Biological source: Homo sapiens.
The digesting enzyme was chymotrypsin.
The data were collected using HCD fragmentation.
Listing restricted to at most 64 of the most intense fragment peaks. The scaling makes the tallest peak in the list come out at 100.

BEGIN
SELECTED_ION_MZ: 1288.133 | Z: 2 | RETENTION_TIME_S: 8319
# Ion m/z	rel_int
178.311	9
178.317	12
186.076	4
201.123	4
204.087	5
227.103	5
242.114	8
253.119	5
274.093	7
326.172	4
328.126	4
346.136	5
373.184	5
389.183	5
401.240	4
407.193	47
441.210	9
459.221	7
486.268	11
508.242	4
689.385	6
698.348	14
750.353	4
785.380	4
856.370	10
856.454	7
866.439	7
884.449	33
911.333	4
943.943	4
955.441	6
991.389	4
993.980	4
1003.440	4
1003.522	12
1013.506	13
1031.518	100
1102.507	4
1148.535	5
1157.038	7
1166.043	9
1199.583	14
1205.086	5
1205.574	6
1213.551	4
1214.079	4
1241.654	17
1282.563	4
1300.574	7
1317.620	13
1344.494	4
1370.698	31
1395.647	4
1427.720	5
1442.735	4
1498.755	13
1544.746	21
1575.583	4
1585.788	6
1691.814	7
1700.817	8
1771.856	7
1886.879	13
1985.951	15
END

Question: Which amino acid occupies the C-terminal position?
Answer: Leucine or isoleucine [L/I].

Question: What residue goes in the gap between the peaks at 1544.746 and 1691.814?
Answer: Observed 147.068, residue mass 147.068, matched to phenylalanine (F).

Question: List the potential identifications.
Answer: ESRLPDSVFPLEGASDADVGSNSIL
Est. probability: 99%
Other candidates: -

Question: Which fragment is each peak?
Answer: 201.123 (internal SI), 326.172 (internal LPD), 346.136 (internal GSNS), 373.184 (b3), 486.268 (b4), 689.385 (y7), 698.348 (b6), 785.380 (b7), 856.454 (a8), 866.439 (b8-H2O), 884.449 (b8), 943.943 (b18^2), 1003.522 (a9), 1013.506 (b9-H2O), 1031.518 (b9), 1157.038 (b23-H2O^2), 1166.043 (b23^2), 1205.574 (y13), 1214.079 (b24-NH3^2), 1241.654 (b11), 1370.698 (b12), 1427.720 (b13), 1498.755 (b14), 1544.746 (y16), 1585.788 (b15), 1691.814 (y17), 1700.817 (b16), 1771.856 (b17), 1886.879 (b18), 1985.951 (b19)